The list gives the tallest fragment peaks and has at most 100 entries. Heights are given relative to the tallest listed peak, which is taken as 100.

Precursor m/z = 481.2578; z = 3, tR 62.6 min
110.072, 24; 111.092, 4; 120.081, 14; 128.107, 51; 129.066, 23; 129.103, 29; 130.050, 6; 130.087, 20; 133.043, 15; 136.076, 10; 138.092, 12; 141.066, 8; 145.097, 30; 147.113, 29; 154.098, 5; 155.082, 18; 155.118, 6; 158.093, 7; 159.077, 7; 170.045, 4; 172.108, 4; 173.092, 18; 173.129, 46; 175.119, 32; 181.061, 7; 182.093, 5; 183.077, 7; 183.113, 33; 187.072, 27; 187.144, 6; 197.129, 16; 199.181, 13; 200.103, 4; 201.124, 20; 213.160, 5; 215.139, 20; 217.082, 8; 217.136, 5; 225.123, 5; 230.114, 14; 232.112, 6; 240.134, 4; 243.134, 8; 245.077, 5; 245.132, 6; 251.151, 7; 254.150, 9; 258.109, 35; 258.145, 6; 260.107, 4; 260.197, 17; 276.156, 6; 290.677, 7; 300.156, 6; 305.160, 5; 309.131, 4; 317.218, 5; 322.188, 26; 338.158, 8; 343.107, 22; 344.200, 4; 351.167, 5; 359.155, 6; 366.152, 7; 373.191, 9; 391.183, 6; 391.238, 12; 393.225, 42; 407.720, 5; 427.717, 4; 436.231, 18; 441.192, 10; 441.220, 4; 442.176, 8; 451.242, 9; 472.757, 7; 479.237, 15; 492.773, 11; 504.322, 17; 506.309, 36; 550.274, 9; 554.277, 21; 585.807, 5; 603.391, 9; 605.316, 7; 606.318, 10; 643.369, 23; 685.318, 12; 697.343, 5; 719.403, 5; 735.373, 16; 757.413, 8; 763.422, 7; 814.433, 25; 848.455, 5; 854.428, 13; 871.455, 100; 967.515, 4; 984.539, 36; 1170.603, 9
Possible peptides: {"VTAGELGGNHLAFR": "99%"}
Modified residues: none | Formula: C63H100N20O19 | Monoisotopic mass: 1440.7474 Da | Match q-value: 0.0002 | From protein: 3-oxoacyl-[acyl-carrier-protein] reductase (Cbr4, Q91VT4) | Protein positions: 41-54 | Species: Mus musculus | Observed mass: 1440.752 Da | Order taken from the database: V1-T2, G4-E5
Fragment assignments:
110.072,imm H
120.081,imm F
129.066,internal-AG
145.097,internal-TA-CO
155.082,internal-TA-H2O
158.093,y1-NH3
159.077,internal-GE-CO
173.092,internal-TA
173.129,a2
175.119,y1
183.113,b2-H2O
187.072,internal-GE
201.124,b2
215.139,internal-EL-CO
225.123,internal-EL-H2O
230.114,internal-TAG
243.134,internal-EL
251.151,internal-HL
254.150,b3-H2O
258.109,internal-AGE
300.156,internal-GEL
305.160,y2-NH3
309.131,internal-GNH
322.188,y2
359.155,internal-TAGE
366.152,internal-GGNH
393.225,y3
407.720,y7^2
427.717,y8-NH3^2
436.231,y8^2
492.773,y9^2
506.309,y4
585.807,y11^2
643.369,y5
757.413,y6
814.433,y7
854.428,y8-NH3
871.455,y8
967.515,y9-NH3
984.539,y9
1170.603,y11

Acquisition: Derived from Mus musculus. Recorded for this sample: strain: C57BL/6J; material: isolated lung alveolar type 2 cells; genotype: Sftpc I73T knock-in with Emc3 deletion in AT2 cells (I73T/CreERT;Emc3 flox/flox). Digestion of the proteins employed trypsin. Spectra were recorded on Q Exactive HF using HCD fragmentation.